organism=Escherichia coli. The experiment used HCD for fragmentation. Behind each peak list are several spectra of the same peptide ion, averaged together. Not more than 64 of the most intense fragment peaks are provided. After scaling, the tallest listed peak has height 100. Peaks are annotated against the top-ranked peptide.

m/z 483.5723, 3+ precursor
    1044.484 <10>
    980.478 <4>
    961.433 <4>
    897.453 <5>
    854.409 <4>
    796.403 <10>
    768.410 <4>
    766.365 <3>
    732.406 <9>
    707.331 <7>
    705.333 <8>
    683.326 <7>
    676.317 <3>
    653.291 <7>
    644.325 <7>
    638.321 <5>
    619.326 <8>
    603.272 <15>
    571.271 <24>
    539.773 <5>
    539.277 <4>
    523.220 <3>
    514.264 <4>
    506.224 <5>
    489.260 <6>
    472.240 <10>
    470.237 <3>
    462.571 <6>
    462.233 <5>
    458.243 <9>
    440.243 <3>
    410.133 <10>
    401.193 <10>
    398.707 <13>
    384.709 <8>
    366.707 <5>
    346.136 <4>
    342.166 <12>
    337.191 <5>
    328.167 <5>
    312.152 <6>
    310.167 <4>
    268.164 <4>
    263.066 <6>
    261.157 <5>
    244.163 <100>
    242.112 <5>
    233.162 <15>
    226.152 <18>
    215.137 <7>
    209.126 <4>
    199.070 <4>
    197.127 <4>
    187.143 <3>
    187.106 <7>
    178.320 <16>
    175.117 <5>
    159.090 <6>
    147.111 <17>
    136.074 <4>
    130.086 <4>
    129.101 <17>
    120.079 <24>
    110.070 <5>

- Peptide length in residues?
  12 residues long.

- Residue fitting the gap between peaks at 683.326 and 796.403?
  The residue matching the gap of 113.077 is leucine or isoleucine (L/I), residue mass 113.084.

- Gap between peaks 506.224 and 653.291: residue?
  The gap is 147.067, which matches phenylalanine (F), residue mass 147.068.

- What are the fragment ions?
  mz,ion
147.111,y1 +K
244.163,y2 +P
506.224,y4 +M[Oxidation]D
653.291,y5 +F
766.365,y6 +L
676.317,y11^2+
401.193,b3 +PM[Oxidation]R
683.326,b6 +PGQ
342.166,b6^2+
796.403,b7 +L
398.707,b7^2+
472.240,b8^2+ +F
603.272,b10^2+ +M[Oxidation]D
129.101,y1-H2O
130.086,y1-NH3
226.152,y2-H2O
644.325,y11-CH4SO^2+
337.191,b3-CH4SO
619.326,b6-CH4SO
732.406,b7-CH4SO
768.410,a7
462.233,precursor-CH4SO^3+
233.162,internal LF-CO
261.157,internal LF
263.066,internal M[Oxidation]D
410.133,internal FM[Oxidation]D
523.220,internal LFM[Oxidation]D
120.079,immonium F
462.571,precursor-CH4SO^3+ isotope

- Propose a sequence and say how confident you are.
    PM[Oxidation]RPGQLFM[Oxidation]DPK, 99%